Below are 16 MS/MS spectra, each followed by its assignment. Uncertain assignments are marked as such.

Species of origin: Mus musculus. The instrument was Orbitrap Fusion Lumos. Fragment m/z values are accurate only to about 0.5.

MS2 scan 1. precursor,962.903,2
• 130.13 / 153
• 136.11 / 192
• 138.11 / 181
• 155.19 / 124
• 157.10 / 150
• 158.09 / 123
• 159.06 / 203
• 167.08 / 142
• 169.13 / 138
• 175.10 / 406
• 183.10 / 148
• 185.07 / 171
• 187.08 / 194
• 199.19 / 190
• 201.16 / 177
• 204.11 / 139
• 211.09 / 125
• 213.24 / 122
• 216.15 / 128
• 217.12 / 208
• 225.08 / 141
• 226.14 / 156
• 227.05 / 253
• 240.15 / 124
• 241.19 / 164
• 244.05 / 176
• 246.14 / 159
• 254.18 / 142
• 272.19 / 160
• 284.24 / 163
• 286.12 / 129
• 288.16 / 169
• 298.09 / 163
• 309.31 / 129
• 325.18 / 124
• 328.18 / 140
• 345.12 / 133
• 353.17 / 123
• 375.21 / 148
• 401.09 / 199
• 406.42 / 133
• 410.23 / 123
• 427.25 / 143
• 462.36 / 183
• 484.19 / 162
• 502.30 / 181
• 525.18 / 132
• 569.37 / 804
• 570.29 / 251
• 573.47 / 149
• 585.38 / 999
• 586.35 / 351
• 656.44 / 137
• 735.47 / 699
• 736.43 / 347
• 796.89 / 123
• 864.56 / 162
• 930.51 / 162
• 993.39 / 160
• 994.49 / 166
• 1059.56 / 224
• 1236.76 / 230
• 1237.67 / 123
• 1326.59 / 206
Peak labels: y5 569.37, y7-H3PO4 735.47, y1 or a2 175.10, y5 M+1 570.29, immonium W 159.06, b4-H2O 401.09, b2-H2O 185.07, y2 288.16, y8-H3PO4 864.56, y9-H3PO4 993.39, b3-H2O 272.19, y1-H2O 157.10, y3 375.21
Candidate: DSSEATGWEEPS(ph)PPSIR, probability 0.95
Elemental formula: C78H118N21O34P
Protein match: Trinucleotide repeat-containing gene 6C protein (Tnrc6c, Q3UHC0)
Position in protein: 703-719

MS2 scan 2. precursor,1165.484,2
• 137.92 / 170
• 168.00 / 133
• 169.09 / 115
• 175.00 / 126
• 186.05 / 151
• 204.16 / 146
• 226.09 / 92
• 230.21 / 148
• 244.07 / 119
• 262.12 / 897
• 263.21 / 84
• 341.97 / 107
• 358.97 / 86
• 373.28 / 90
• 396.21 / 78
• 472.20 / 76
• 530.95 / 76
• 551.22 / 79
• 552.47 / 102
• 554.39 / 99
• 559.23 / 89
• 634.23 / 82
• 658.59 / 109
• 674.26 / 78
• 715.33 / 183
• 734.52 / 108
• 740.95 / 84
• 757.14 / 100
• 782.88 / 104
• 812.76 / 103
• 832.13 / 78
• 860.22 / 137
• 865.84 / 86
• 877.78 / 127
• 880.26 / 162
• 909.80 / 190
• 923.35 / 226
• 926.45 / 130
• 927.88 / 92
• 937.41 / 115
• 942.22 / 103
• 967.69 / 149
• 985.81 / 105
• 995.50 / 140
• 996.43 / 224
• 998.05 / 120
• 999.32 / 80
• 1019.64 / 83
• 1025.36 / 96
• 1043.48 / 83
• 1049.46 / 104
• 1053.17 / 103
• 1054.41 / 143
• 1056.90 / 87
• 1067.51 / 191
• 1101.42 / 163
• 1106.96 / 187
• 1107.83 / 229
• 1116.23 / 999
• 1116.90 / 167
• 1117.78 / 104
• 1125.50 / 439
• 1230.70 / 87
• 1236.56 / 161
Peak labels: -
Candidate: not identified

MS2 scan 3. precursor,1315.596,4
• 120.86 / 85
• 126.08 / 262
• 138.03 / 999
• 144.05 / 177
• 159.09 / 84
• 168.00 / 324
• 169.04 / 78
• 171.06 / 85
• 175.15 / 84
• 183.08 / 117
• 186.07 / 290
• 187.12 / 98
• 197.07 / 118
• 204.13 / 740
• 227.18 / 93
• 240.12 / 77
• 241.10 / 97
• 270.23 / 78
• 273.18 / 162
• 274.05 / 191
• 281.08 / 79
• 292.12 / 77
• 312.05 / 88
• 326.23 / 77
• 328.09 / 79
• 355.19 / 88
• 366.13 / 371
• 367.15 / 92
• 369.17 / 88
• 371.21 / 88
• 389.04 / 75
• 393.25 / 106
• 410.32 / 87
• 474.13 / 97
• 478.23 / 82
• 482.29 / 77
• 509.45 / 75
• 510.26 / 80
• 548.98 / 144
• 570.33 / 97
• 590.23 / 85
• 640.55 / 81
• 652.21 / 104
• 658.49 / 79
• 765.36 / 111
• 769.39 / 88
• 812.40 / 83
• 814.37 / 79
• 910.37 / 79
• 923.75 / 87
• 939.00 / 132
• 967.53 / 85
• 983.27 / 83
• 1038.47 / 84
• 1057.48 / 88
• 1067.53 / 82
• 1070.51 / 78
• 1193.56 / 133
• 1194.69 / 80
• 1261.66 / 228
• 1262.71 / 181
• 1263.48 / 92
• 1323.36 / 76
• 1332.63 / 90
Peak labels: -
Candidate: unknown

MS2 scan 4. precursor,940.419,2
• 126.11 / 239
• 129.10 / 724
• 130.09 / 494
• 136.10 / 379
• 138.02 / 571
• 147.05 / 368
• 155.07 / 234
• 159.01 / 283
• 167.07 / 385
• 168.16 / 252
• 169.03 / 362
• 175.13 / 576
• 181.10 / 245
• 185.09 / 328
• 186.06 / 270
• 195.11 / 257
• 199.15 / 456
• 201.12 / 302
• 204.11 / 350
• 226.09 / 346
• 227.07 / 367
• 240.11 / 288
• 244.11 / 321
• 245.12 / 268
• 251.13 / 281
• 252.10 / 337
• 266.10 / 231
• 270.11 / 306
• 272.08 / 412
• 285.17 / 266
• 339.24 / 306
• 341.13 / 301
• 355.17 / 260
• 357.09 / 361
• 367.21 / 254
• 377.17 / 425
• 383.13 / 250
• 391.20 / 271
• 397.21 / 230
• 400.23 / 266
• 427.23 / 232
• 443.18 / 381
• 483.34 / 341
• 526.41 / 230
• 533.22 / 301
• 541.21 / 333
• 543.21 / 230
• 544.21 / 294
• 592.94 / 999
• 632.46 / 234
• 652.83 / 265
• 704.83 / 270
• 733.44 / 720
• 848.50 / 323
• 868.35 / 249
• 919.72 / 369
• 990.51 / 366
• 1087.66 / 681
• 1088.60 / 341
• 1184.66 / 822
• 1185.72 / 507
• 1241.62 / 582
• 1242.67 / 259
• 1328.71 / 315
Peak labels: y12^2 592.94, y12 1184.66, y7 733.44, y11 1087.66, y13 1241.62, y1 175.13, y12 M+1 1185.72, y3 377.17, y10 990.51, b4-H3PO4 357.09, y11 M+1 1088.60, b6-H3PO4 541.21, y8 848.50, y14 1328.71, y5 533.22, y11^2 544.21, b2 159.01, y13 M+1 1242.67, y6 632.46, a4 427.23
Candidate: ASDT(ph)PSGPPAADTVGVAMR, probability 0.90; alternatively AS(ph)DTPSGPPAADTVGVAMR, probability 0.05
The site of the modification is ambiguous.
Elemental formula: C74H123N22O31PS
Protein match: RNA polymerase II-associated protein 1 (Rpap1, Q80TE0)
Position in protein: 1129-1147

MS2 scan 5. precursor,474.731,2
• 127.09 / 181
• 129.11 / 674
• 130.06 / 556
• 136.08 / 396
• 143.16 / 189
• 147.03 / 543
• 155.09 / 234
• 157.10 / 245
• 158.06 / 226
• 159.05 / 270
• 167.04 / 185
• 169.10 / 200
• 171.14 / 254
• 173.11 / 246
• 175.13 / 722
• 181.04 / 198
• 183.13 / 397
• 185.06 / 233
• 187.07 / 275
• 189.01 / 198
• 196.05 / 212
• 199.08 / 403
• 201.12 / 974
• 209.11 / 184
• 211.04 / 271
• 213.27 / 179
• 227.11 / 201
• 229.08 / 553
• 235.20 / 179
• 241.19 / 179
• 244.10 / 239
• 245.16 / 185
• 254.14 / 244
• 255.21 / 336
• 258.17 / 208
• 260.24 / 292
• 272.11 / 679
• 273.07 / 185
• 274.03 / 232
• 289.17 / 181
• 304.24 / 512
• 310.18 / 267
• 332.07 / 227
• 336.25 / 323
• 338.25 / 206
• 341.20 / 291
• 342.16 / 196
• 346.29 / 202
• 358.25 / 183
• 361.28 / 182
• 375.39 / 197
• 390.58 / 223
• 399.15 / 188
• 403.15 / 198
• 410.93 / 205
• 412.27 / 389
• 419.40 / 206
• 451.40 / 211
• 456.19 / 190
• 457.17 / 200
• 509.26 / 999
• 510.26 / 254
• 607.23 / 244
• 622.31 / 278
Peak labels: y5-H3PO4 509.26, a2 201.12, y1 175.13, y2 272.11, b2 229.08, y5^2 304.24, y4-H3PO4 412.27, y3-H3PO4 341.20, y6-H3PO4 622.31, b2-H2O 211.04, y1-H2O 157.10, y5 607.23, y2-H2O 254.14, b3 342.16
Candidate: EVLPAS(ph)PR, probability 0.99
Elemental formula: C38H66N11O15P
Protein match: Ankyrin repeat domain-containing protein 11 (Ankrd11, E9Q4F7)
Position in protein: 1671-1678

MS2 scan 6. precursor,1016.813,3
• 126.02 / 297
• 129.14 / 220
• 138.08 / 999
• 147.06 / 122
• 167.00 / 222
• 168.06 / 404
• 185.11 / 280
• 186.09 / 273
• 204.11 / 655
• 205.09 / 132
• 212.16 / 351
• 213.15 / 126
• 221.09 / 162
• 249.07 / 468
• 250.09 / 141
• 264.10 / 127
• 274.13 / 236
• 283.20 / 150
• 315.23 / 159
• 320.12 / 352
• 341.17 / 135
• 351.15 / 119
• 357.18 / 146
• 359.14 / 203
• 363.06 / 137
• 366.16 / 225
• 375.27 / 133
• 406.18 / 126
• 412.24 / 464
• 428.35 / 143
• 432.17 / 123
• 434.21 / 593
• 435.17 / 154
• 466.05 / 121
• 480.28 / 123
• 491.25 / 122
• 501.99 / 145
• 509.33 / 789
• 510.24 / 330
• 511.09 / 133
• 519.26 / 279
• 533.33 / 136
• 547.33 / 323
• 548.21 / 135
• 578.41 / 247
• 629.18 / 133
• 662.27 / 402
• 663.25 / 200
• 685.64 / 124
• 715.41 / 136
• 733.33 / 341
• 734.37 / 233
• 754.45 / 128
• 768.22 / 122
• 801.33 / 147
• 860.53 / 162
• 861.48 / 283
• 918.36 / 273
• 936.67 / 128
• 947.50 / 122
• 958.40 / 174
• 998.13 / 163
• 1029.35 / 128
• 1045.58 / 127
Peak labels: -
Candidate: not identified

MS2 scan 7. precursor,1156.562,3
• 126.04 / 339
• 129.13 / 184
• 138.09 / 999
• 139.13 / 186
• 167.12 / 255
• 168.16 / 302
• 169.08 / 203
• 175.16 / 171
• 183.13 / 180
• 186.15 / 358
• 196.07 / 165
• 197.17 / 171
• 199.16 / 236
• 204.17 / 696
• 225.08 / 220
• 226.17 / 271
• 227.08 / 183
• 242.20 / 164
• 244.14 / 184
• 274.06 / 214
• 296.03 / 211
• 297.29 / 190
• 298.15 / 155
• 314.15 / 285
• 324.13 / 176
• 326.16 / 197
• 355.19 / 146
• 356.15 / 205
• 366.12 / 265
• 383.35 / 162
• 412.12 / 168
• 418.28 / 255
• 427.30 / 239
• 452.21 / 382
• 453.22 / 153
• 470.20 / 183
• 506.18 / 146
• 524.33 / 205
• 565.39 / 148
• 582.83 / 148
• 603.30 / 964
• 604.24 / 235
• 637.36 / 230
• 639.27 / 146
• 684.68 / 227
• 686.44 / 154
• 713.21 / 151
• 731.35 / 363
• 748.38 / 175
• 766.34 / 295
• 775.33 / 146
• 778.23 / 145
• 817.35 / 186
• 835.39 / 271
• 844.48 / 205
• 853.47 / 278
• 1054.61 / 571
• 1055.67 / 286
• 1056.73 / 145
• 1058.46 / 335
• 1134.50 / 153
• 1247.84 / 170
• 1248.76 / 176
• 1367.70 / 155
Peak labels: -
Candidate: not identified

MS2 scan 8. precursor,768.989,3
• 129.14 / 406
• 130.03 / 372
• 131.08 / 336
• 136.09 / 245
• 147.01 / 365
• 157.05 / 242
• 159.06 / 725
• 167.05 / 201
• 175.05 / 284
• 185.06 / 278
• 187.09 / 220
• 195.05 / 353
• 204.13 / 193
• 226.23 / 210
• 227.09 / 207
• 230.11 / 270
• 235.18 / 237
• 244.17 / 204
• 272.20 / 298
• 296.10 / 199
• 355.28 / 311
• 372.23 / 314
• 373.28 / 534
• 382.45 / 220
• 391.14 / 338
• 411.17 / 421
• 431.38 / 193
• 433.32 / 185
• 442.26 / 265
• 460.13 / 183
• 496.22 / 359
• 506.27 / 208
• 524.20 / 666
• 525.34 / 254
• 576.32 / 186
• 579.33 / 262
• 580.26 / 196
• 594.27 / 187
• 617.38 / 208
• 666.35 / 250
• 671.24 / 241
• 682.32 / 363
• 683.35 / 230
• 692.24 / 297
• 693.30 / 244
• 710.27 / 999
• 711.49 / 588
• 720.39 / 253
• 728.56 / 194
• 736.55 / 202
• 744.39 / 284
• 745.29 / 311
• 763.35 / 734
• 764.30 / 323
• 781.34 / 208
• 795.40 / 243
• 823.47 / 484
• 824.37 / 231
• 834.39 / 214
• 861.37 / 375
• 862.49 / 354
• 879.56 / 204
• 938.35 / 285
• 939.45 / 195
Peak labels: b6 710.27, immonium W 159.06, b5 524.20, y3 373.28, b7 823.47, b4 411.17, y1-H2O 129.14, y7 861.37, y1 147.01, b2 195.05, y6 764.30, b8 938.35, y4-H3PO4 442.26, y5-H3PO4 579.33, b5 M+1 525.34, y6-H3PO4 666.35, a7 795.40, b7 M+1 824.37, y3^2 187.09, y8-H3PO4 834.39, b5-H2O 506.27, prec-H3PO4^3 736.55, a2 167.05, b3 296.10, b8 M+1 939.45, y7^2 431.38
Candidate: HGTDLWIDSM(ox)NSAPSHS(ph)PEK, probability 0.90; alternatively HGTDLWIDSM(ox)NSAPS(ph)HSPEK, probability 0.05
The site of the modification is ambiguous.
Elemental formula: C94H142N27O37PS
Protein match: ADP-ribosylation factor GTPase-activating protein 2 (Arfgap2, Q99K28)
Position in protein: 129-148

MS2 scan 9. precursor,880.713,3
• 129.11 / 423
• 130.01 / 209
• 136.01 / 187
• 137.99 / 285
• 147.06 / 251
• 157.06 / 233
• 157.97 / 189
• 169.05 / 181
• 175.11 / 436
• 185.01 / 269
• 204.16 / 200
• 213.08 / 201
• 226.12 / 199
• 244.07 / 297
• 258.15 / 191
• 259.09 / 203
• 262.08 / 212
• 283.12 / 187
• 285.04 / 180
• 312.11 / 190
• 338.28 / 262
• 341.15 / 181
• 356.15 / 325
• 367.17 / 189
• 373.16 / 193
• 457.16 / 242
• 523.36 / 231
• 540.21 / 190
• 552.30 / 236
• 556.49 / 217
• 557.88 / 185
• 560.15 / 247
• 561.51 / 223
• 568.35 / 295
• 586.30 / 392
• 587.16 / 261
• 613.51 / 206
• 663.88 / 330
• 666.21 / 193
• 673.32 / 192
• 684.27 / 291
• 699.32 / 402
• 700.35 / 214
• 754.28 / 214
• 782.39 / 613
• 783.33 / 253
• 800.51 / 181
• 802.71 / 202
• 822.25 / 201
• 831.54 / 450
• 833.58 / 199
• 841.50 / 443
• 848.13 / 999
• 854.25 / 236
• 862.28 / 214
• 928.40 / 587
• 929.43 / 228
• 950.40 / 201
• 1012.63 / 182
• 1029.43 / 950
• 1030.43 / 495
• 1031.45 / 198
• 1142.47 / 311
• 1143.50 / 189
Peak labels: -
Candidate: unassigned

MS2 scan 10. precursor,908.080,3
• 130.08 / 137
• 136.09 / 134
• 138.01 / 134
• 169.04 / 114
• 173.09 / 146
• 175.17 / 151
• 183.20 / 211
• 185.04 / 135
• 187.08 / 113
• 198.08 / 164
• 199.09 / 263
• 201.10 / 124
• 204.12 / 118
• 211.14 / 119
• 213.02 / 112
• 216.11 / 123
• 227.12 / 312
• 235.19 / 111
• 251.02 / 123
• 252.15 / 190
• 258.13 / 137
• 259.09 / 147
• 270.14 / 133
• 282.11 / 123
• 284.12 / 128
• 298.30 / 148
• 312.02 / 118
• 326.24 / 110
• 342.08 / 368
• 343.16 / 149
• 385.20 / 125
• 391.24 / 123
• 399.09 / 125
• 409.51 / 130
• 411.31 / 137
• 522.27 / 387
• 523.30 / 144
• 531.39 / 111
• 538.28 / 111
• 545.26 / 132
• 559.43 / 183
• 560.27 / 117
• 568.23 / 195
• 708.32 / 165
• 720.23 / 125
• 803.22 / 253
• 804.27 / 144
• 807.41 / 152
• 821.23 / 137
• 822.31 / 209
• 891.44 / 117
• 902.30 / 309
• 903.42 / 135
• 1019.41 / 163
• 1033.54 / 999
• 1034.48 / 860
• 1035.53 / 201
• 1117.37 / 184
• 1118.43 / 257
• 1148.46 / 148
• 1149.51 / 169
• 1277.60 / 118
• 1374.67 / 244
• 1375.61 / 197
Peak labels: y9 1033.54, y4 522.27, b9-NH3 1118.43, b6-H2O 803.22, y12 1374.67, b7-H3PO4 822.31, y12 M+1 1375.61, b9^2 568.23, b2 252.15, b9-H2O 1117.37, y6 708.32, y7 807.41, y1 175.17, y4 M+1 523.30, b6^2 411.31, b6 821.23, b5 720.23, y3-H2O 391.24, y11 1277.60
Candidate: HNS(ph)WDTVNTVLPEDPEVADLFSR via the M+1 peak, probability 0.98
Elemental formula: C116H174N31O43P
Protein match: Ankyrin repeat and BTB/POZ domain-containing protein 2 (Abtb2, Q7TQI7)
Position in protein: 65-87

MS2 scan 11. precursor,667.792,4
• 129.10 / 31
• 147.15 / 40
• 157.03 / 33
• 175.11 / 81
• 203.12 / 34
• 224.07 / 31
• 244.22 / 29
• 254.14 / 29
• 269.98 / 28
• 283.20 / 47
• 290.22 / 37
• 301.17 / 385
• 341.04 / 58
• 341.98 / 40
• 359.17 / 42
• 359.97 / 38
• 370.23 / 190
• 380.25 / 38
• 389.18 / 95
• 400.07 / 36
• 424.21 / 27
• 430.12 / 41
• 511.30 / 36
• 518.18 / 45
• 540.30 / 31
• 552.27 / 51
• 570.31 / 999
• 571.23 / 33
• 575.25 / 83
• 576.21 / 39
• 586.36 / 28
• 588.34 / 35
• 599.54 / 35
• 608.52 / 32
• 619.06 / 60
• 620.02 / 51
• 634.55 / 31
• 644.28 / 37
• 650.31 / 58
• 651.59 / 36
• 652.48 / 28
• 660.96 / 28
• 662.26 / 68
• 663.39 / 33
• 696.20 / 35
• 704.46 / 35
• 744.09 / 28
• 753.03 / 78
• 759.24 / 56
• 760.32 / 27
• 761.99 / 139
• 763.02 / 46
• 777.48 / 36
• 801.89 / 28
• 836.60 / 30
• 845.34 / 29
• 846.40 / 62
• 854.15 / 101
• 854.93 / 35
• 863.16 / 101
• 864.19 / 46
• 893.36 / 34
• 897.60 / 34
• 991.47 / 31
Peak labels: y14^2 761.99, b16-H3PO4^2 854.15, y3 389.18, y5 575.25, y1 175.11, y6 662.26, y7-H2O 759.24, y4 518.18, y5 M+1 576.21, y6-H2O 644.28, y2 290.22, b17-H3PO4^2 897.60, y6 M+1 663.39, y1-H2O 157.03, a1 129.10, b15^2 845.34, b2 254.14, b14^2 801.89
Candidate: RPKPERPPSTSS(ph)SDSDSDSGEVDR, probability 0.20; alternatively RPKPERPPSTS(ph)SSDSDSDSGEVDR, probability 0.20; alternatively RPKPERPPSTSSS(ph)DSDSDSGEVDR, probability 0.20; alternatively RPKPERPPS(ph)TSSSDSDSDSGEVDR, probability 0.15
The site of the modification is ambiguous.

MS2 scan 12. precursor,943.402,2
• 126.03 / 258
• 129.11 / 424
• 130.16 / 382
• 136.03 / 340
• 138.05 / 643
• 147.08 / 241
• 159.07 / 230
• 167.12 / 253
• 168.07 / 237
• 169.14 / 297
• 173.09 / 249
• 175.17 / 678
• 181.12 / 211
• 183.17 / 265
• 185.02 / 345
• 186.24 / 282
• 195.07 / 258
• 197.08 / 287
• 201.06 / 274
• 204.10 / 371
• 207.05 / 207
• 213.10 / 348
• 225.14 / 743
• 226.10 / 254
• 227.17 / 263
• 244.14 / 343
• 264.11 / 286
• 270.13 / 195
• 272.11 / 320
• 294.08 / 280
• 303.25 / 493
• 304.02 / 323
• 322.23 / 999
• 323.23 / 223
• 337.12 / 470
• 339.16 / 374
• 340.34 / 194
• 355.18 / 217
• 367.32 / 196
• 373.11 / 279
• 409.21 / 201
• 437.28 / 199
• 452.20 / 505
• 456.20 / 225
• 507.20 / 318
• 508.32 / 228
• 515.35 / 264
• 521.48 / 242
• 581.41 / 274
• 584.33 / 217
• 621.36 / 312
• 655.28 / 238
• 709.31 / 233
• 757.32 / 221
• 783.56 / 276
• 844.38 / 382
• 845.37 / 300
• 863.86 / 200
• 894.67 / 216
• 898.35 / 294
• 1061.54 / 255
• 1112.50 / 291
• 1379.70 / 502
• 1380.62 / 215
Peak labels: y2 322.23, b2 225.14, y1 175.17, y13 1379.70, b4 507.20, y5 621.36, y10 1112.50, a2 197.08, b3-H3PO4 294.08, y4 508.32, y8^2 456.20, b7-NH3 757.32, b12-H3PO4^2 584.33, prec-H3PO4^2 894.67, y13 M+1 1380.62, b2-H2O 207.05, b4-H3PO4 409.21, y3 437.28
Candidate: SHS(ph)DPGITTSSDIADFR, probability 0.80; alternatively S(ph)HSDPGITTSSDIADFR, probability 0.20
The site of the modification is ambiguous.
Protein match: Protein ENTREP3 (Entrep3, Q5HZJ5)
Position in protein: 492-508

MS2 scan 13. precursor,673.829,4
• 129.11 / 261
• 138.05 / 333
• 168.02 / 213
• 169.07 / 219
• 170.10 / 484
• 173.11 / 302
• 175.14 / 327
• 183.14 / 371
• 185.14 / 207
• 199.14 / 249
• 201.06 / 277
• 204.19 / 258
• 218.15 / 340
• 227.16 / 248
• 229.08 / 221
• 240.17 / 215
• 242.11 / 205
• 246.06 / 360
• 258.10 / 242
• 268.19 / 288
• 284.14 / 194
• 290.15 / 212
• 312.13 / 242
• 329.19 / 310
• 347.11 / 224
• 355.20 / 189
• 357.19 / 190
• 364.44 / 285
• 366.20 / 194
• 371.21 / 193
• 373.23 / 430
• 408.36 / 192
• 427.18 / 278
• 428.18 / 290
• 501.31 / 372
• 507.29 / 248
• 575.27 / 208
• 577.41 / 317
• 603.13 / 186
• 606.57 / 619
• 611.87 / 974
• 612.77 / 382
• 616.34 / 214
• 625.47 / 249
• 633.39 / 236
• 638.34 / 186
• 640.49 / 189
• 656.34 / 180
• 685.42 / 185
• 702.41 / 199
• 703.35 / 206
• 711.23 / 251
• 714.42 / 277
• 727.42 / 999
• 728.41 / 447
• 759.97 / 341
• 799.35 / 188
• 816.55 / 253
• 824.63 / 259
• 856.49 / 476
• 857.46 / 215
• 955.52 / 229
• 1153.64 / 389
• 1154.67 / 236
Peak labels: y6 727.42, y11-H3PO4^2 611.87, y7 856.49, y6 M+1 728.41, y3 373.23, y10 1153.64, y4 501.31, b2 246.06, y13^2 759.97, a2 218.15, y1 175.14, y10^2 577.41, b3-H2O 329.19, b4-H2O 428.18, y6^2 364.44, y22^3 or b7 816.55, y12^2 or y13-H3PO4^2 711.23, y10 M+1 1154.67, y8 955.52, b3 347.11, b2-NH3 229.08, y7 M+1 857.46, b5 575.27, b6 703.35, y12-H2O^2 702.41, y3-H2O 355.20, b7-NH3 799.35
Candidate: NMTVEQLLTGSPTS(ph)PTVEPEKPTR, probability 0.95
Elemental formula: C111H187N30O43PS
Protein match: (E3-independent) E2 ubiquitin-conjugating enzyme UBE2O (Ube2o, Q6ZPJ3)
Position in protein: 823-846

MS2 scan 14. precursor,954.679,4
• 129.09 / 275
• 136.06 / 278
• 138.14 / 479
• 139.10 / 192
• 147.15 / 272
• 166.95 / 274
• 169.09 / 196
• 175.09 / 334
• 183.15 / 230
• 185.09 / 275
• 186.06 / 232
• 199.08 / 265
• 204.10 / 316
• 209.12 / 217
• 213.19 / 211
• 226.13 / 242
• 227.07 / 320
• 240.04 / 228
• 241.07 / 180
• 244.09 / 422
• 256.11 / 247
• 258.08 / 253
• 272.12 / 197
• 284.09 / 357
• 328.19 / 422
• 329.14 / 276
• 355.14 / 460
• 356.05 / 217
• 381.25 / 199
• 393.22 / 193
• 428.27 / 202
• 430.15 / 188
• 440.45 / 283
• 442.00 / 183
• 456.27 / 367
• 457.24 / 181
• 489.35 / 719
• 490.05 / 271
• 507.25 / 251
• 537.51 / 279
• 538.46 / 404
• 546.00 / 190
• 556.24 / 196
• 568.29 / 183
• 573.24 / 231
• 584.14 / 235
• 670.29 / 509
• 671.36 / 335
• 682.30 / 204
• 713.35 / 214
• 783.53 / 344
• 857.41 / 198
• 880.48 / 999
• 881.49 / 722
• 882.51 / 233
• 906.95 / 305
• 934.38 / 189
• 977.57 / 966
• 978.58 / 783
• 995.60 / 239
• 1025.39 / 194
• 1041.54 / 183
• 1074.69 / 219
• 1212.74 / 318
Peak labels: -
Candidate: unassigned

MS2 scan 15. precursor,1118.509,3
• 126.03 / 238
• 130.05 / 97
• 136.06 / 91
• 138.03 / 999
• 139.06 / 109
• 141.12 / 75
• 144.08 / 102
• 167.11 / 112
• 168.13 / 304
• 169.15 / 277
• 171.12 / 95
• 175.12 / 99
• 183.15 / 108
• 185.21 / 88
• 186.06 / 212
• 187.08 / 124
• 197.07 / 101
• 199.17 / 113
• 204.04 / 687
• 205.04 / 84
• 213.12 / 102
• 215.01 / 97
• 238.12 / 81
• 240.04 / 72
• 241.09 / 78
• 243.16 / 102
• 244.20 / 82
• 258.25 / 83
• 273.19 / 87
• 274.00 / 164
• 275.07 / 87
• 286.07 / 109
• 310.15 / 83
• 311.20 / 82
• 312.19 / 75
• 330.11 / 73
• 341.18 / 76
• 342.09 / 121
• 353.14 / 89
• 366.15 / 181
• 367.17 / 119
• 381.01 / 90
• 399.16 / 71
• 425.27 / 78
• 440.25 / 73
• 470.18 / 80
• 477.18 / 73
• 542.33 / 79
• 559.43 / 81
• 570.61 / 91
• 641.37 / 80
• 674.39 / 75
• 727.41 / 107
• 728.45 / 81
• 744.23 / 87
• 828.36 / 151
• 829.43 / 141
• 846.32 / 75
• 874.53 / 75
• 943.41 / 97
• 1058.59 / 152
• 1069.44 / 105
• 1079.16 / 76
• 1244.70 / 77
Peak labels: -
Candidate: no confident match

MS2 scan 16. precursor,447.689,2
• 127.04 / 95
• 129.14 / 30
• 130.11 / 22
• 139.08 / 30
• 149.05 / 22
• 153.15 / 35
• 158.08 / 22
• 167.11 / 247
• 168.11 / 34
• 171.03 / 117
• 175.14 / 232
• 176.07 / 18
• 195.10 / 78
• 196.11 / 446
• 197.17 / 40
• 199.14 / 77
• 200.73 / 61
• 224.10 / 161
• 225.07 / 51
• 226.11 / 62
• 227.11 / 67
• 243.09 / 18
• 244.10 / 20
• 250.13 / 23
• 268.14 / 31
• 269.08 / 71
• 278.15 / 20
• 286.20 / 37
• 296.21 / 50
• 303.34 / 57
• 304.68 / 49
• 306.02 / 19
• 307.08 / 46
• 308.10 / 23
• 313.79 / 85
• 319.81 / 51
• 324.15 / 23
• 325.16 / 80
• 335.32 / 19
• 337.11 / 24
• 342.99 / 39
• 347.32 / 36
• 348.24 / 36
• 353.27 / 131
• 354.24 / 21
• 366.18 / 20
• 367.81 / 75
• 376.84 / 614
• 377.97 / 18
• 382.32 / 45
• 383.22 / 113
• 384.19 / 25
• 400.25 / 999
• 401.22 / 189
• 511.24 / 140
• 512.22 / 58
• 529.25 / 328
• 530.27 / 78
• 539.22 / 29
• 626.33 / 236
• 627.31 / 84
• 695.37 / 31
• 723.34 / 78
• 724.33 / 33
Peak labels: y3 400.25, y4 529.25, y5 626.33, y1 175.14, y3 M+1 401.22, y4-H2O 511.24, b2-H3PO4 171.03, y3-NH3 383.22, y5^2 313.79, y5 M+1 627.31, y4 M+1 530.27, b2 269.08, y2 303.34, y3-H2O 382.32, y2-NH3 286.20, b3-H3PO4 268.14, y6-H3PO4 695.37, y3-NH3 M+1 384.19, y1-NH3 158.08, b3 366.18
Candidate: TS(ph)PEPQR, probability 0.90; alternatively T(ph)SPEPQR, probability 0.05
The site of the modification is ambiguous.
Elemental formula: C33H56N11O16P
Protein match: Large proline-rich protein BAG6 (Bag6, Q9Z1R2)
Position in protein: 985-991